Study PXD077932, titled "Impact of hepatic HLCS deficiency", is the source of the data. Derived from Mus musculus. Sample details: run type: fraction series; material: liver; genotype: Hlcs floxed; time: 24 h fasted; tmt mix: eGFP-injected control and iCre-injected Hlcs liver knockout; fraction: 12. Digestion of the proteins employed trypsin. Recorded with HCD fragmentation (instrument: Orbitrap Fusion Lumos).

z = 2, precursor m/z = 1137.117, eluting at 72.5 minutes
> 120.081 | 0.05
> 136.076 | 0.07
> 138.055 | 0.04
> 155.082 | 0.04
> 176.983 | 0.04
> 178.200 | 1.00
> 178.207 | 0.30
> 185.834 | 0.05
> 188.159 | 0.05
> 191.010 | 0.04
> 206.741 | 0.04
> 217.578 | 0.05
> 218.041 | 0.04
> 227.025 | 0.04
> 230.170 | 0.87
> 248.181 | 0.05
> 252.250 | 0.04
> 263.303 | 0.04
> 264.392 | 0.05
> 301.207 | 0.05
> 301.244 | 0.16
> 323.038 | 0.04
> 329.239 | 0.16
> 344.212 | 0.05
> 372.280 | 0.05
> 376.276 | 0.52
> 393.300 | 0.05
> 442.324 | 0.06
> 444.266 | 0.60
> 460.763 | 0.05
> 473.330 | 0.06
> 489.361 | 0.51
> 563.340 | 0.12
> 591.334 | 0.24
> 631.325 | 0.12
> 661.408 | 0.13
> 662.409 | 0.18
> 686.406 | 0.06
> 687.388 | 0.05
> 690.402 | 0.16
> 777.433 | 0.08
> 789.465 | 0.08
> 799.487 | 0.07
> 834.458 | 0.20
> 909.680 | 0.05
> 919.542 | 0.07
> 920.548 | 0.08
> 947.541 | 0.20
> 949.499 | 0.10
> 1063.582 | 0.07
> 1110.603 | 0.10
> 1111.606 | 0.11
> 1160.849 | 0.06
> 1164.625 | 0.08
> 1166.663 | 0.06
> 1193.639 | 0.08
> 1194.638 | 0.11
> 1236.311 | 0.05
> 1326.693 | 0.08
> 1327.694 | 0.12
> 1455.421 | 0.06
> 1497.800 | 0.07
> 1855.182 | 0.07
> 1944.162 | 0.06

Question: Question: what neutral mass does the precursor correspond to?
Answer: In daltons, 2272.219, from (m/z − 1.00728) × 2.

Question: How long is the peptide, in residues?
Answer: It has 17 residues.

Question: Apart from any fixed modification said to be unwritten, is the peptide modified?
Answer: Yes, the peptide has a TMT 6/10/11-plex tag on the N-terminus, carbamidomethylation on C11 and a TMT 6/10/11-plex tag on K17.

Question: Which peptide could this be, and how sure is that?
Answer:
1. [TMT6plex]-VDFVSGLYTLC[Carbamidomethyl]GAGDIK[TMT6plex] | 0.99

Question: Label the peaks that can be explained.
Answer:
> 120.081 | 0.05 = immonium F
> 136.076 | 0.07 = immonium Y
> 138.055 | 0.04 = unassigned
> 155.082 | 0.04 = unassigned
> 176.983 | 0.04 = unassigned
> 178.200 | 1.00 = unassigned
> 178.207 | 0.30 = unassigned
> 185.834 | 0.05 = unassigned
> 188.159 | 0.05 = unassigned
> 191.010 | 0.04 = unassigned
> 206.741 | 0.04 = unassigned
> 217.578 | 0.05 = unassigned
> 218.041 | 0.04 = unassigned
> 227.025 | 0.04 = unassigned
> 230.170 | 0.87 = tag ion
> 248.181 | 0.05 = unassigned
> 252.250 | 0.04 = unassigned
> 263.303 | 0.04 = unassigned
> 264.392 | 0.05 = unassigned
> 301.207 | 0.05 = unassigned
> 301.244 | 0.16 = a1
> 323.038 | 0.04 = unassigned
> 329.239 | 0.16 = b1
> 344.212 | 0.05 = unassigned
> 372.280 | 0.05 = unassigned
> 376.276 | 0.52 = y1
> 393.300 | 0.05 = unassigned
> 442.324 | 0.06 = unassigned
> 444.266 | 0.60 = b2
> 460.763 | 0.05 = unassigned
> 473.330 | 0.06 = unassigned
> 489.361 | 0.51 = y2
> 563.340 | 0.12 = a3
> 591.334 | 0.24 = b3
> 631.325 | 0.12 = unassigned
> 661.408 | 0.13 = y4
> 662.409 | 0.18 = a4
> 686.406 | 0.06 = unassigned
> 687.388 | 0.05 = unassigned
> 690.402 | 0.16 = b4
> 777.433 | 0.08 = b5
> 789.465 | 0.08 = y6
> 799.487 | 0.07 = unassigned
> 834.458 | 0.20 = b6
> 909.680 | 0.05 = unassigned
> 919.542 | 0.07 = a7
> 920.548 | 0.08 = a7 isotope
> 947.541 | 0.20 = b7
> 949.499 | 0.10 = y7
> 1063.582 | 0.07 = unassigned
> 1110.603 | 0.10 = b8
> 1111.606 | 0.11 = b8 isotope
> 1160.849 | 0.06 = unassigned
> 1164.625 | 0.08 = unassigned
> 1166.663 | 0.06 = unassigned
> 1193.639 | 0.08 = b9-H2O
> 1194.638 | 0.11 = b9-H2O isotope
> 1236.311 | 0.05 = unassigned
> 1326.693 | 0.08 = y10
> 1327.694 | 0.12 = y10 isotope
> 1455.421 | 0.06 = unassigned
> 1497.800 | 0.07 = unassigned
> 1855.182 | 0.07 = unassigned
> 1944.162 | 0.06 = unassigned

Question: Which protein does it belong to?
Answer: Homogentisate 1,2-dioxygenase (Hgd, O09173), residues 110 to 126.

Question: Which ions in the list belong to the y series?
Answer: y1, y2, y4, y6, y7 and y10.

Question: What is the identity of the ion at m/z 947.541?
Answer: The peak at m/z 947.541 is the ion b7, which here means the first 7 residues (VDFVSGL), charge 1+.

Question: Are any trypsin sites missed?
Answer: Count: 0.